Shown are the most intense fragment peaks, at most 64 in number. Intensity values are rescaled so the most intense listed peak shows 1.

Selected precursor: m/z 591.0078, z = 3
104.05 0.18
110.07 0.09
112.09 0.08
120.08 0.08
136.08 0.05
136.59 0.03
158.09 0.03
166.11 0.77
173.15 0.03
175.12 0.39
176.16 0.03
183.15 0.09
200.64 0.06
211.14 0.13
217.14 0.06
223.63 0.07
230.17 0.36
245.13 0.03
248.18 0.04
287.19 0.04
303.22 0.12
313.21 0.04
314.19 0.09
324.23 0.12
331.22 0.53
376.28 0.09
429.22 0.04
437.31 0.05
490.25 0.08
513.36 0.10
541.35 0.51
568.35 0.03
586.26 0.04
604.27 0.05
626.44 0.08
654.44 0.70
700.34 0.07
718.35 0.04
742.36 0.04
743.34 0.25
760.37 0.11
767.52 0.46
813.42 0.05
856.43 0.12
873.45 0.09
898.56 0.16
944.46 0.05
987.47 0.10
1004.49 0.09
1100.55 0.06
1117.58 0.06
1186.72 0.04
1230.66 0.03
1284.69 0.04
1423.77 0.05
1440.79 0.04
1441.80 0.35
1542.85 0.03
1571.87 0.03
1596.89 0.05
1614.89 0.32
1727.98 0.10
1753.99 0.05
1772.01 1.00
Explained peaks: y1 (175.12) | y2++ (166.11) | y3++ (223.63) | y6 (760.37) | y7 (873.45) | y8 (1004.49) | y9 (1117.58) | y10 (1230.66) | b1 (331.22) | b3 (541.35) | b4 (654.44) | b5 (767.52) | b6 (898.56) | b11 (1440.79) | b12 (1596.89) | y1-NH3 (158.09) | y2-H2O (313.21) | y2-NH3 (314.19) | y3-NH3 (429.22) | y6-H2O (742.36) | y6-NH3 (743.34) | y7-NH3 (856.43) | y8-NH3 (987.47) | y9-NH3 (1100.55) | b11-NH3 (1423.77) | a1 (303.22) | a3 (513.36) | a4 (626.44) | internal PL-CO (183.15) | internal PL (211.14) | internal LM-CO (217.14) | internal LM (245.13) | internal PLL (324.23) | internal PLLL (437.31) | internal PLLLM (568.35) | imm(M) (104.05) | imm(R-NH3) (112.09) | cleaved tag (230.17)
Peptide call: [TMT6plex]-TPLLLMLGQEDRR, secure
Monoisotopic mass: 1770.0025 Da | Protein's organism: Homo sapiens | Stretches of unproven order: P2-L3, G8-E10

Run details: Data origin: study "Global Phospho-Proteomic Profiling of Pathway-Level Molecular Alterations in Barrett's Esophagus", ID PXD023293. This one is from Homo sapiens. Sample conditions: material: esophageal biopsy; multiplexed: Barrett's esophagus, paired adjacent normal and non-Barrett's control biopsies. The protease used was trypsin. Instrument | Q Exactive HF-X. Charge deconvolution was applied to those fragments whose charge was readable.